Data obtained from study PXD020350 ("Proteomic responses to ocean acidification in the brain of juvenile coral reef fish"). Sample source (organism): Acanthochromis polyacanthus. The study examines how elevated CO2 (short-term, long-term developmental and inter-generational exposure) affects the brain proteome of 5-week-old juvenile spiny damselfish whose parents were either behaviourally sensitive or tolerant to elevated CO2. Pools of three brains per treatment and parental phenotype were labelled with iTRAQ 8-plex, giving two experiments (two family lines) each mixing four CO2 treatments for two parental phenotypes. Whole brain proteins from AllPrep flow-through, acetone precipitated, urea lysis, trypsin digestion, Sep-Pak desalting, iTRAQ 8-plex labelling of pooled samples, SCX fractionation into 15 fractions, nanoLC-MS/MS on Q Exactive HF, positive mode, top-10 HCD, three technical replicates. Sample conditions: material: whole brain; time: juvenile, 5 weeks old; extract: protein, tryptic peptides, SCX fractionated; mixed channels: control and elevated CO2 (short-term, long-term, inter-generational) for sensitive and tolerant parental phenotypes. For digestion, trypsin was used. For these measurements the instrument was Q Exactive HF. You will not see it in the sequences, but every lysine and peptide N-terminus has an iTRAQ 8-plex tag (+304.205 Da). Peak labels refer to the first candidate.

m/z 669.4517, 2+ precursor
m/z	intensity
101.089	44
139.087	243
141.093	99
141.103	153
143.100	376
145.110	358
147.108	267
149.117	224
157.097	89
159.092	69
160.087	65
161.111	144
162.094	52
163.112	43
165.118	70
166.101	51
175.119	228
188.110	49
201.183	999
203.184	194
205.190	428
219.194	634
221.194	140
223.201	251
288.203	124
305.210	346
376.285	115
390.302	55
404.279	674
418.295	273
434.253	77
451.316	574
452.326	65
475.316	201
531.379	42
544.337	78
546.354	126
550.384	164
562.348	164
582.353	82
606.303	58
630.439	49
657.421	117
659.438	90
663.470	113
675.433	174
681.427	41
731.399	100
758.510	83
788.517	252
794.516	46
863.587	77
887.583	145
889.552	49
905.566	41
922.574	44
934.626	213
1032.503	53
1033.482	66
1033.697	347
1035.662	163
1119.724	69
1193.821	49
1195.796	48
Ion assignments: y1 = 451.316, y2 = 550.384, y3 = 663.470, y5 = 863.587, y6 = 934.626, b1 = 404.279, b2 = 475.316, b3 = 562.348, b4 = 675.433, b5 = 788.517, b6 = 887.583, b3-H2O = 544.337, b4-H2O = 657.421, a1 = 376.285, intact tag = 305.210
Peptide candidates:
* VASLLVK: very strong
Chemical formula: C48[13C]14H112N14[15N]2O15
Share of listed intensity explained: 31%
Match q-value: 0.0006
Organism: Acanthochromis polyacanthus
Order taken from the database: none